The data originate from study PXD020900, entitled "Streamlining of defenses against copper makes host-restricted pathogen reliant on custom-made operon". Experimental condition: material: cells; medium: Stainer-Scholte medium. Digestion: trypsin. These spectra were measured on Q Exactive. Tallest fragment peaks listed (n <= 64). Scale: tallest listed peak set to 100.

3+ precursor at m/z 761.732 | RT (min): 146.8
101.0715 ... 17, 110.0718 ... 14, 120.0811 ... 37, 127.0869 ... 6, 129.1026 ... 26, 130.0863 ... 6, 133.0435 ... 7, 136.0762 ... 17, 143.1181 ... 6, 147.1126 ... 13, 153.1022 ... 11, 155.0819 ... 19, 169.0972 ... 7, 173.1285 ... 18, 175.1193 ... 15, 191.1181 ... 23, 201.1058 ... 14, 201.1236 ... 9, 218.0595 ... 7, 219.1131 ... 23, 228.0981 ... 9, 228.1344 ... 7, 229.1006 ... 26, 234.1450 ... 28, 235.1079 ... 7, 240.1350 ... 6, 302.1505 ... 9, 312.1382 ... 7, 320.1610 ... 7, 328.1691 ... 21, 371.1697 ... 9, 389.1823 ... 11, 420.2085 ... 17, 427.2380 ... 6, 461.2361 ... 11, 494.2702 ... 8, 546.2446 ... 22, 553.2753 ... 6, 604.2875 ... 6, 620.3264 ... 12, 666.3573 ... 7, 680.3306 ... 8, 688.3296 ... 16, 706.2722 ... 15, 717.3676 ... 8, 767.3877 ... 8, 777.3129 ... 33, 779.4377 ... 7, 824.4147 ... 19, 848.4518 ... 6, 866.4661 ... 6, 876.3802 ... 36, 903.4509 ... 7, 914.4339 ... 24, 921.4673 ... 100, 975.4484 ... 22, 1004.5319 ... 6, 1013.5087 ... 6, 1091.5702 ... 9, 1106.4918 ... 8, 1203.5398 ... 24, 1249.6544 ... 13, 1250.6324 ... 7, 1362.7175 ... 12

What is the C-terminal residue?
K, lysine.

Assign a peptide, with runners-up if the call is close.
KKGFVQC(+57.02)GVSTGIPGFSIADSK, 99%

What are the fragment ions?
y9 (921.4673), imm(F) (120.0811), y2 (234.1450), b2++ (129.1026), y8 (824.4147), imm(Q) (101.0715), y4 (420.2085), b12 (1249.6544), y1 (147.1126), b13 (1362.7175), y6 (620.3264), internal PGFS (389.1823), y9++ (461.2361), y6-NH3++ (302.1505), b10 (1091.5702), y7 (767.3877), y9-H2O (903.4509), imm(C(cam)) (133.0435), b9 (1004.5319), y1-NH3 (130.0863), b7 (848.4518)

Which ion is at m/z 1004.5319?
What appears at m/z 1004.5319 is b9, namely the first 9 residues (KKGFVQCGV), charge 1+.

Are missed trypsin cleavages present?
No cut occurred after K1 and K2, so the count is 2.

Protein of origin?
General L-amino acid-binding periplasmic protein AapJ (aapJ_2, A0ABR4RI95), residues 31 to 52.

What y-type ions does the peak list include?
y1, y2, y4, y6, y7, y8 and y9.